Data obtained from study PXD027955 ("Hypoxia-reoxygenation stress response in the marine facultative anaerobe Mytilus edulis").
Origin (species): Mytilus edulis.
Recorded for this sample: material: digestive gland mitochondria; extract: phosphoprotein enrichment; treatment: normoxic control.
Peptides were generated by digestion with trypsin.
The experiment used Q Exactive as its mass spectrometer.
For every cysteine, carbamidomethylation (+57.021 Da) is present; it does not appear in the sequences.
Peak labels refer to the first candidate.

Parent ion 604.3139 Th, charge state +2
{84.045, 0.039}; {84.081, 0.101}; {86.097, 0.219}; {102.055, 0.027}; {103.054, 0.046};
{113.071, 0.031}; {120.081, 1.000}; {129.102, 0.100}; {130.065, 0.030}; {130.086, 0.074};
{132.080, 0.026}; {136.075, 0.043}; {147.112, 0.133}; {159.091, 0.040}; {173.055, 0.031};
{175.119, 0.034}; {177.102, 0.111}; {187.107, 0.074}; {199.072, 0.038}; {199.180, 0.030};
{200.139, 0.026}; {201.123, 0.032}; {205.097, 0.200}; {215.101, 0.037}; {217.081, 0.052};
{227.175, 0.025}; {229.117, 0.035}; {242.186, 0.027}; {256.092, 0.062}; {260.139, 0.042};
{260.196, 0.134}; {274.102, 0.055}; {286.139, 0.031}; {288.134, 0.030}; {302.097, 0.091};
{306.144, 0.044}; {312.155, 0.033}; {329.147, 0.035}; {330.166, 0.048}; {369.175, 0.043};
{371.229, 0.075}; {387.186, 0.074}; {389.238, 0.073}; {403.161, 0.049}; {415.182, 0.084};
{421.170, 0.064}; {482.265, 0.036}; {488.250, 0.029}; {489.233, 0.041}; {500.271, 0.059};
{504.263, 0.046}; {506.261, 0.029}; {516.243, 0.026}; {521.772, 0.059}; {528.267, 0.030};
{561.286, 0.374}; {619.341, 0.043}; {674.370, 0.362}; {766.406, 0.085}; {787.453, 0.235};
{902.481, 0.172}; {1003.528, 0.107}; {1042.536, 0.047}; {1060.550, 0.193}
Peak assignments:
- 147.112: y1
- 260.196: y2
- 389.238: y3
- 504.263: y4
- 561.286: y5
- 674.370: y6
- 787.453: y7
- 902.481: y8
- 1003.528: y9
- 1060.550: y10
- 205.097: b2
- 306.144: b3
- 421.170: b4
- 129.102: y1-H2O
- 130.086: y1-NH3
- 242.186: y2-H2O
- 371.229: y3-H2O
- 1042.536: y10-H2O
- 521.772: y10-H2O++
- 288.134: b3-H2O
- 403.161: b4-H2O
- 516.243: b5-H2O
- 177.102: a2
- 173.055: int(GD)
- 199.072: int(TD-H2O)
- 199.180: int(LL-CO)
- 201.123: int(DL-CO)
- 217.081: int(TD)
- 227.175: int(LL)
- 229.117: int(DL)
- 256.092: int(GTD-H2O)
- 274.102: int(GTD)
- 286.139: int(LGD)
- 302.097: int(GDE)
- 312.155: int(TDL-H2O)
- 330.166: int(TDL)
- 387.186: int(GTDL)
- 415.182: int(LGDE)
- 84.045: imm. E-H2O
- 84.081: imm. K-NH3
- 86.097: imm. L/I
- 102.055: imm. E
- 120.081: imm. F
Best match: FGTDLLGDELK, confident
PTMs: none | Chemical formula: C54H86N12O19 | Precursor mass error: +0.0 ppm | Backbone bonds with an ion: 10 of 10 | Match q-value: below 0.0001 | Protein: Tetraspanin (MEDL_50303, A0A8S3TW53) | Taxon: Mytilus edulis